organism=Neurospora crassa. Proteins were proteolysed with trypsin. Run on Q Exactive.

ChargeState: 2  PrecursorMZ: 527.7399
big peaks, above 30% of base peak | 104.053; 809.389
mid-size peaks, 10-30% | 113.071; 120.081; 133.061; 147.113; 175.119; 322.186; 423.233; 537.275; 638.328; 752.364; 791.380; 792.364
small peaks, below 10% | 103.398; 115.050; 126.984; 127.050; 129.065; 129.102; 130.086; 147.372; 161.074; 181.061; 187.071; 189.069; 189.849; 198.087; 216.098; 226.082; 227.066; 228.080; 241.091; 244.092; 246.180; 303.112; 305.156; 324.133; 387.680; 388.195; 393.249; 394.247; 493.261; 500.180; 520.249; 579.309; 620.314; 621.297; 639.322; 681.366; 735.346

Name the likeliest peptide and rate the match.
GGMGNTNTFR, probability 99%

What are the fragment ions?
175.12 → y1
322.19 → y2
423.23 → y3
537.28 → y4
638.33 → y5
752.36 → y6
809.39 → y7
115.05 → b2
303.11 → b4
305.16 → y2-NH3
520.25 → y4-NH3
620.31 → y5-H2O
621.30 → y5-NH3
735.35 → y6-NH3
791.38 → y7-H2O
792.36 → y7-NH3
228.08 → b3-H2O
161.07 → int. GM-CO
189.07 → int. GM
198.09 → int. NT-H2O
216.10 → int. NT
104.05 → immonium M
120.08 → immonium F

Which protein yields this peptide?
Pyruvate kinase (ace-8, Q7RVA8), residues 504 to 513.

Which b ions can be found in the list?
b2 and b4.